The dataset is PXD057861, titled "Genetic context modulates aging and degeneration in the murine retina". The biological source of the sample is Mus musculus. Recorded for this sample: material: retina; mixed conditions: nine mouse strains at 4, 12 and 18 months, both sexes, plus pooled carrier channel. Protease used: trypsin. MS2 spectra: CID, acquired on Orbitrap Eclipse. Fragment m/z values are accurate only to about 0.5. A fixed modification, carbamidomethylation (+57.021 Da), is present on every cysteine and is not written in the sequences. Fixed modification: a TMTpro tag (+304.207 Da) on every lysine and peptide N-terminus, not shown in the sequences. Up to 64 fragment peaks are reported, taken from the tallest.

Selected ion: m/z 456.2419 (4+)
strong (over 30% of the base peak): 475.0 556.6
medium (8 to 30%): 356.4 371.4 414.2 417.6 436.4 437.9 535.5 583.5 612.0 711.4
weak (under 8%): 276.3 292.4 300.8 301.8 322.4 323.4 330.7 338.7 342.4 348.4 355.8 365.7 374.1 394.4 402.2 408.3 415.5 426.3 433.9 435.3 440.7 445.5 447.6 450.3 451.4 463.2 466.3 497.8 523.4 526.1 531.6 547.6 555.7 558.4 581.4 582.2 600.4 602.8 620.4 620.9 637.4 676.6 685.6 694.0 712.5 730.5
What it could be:
1. MFQYDSTHGK [0.99]
Modified residues: only the fixed ones | Chemical formula: C69[13C]14H126N16[15N]4O23S | Theoretical neutral mass: 1820.9377 Da | Share of listed intensity explained: 68% | Bonds covered: 6 of 9 | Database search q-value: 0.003 | Termini: one end was not made by the enzyme
What each peak is: 356.4 = b3^2, 371.4 = y7^3, 414.2 = y8^3, 417.6 = y5^2, 436.4 = b1, 437.9 = b4^2, 451.4 = y1, 475.0 = y6^2, 556.6 = y7^2, 583.5 = b2, 620.4 = y8^2, 711.4 = b3, 712.5 = b3 13C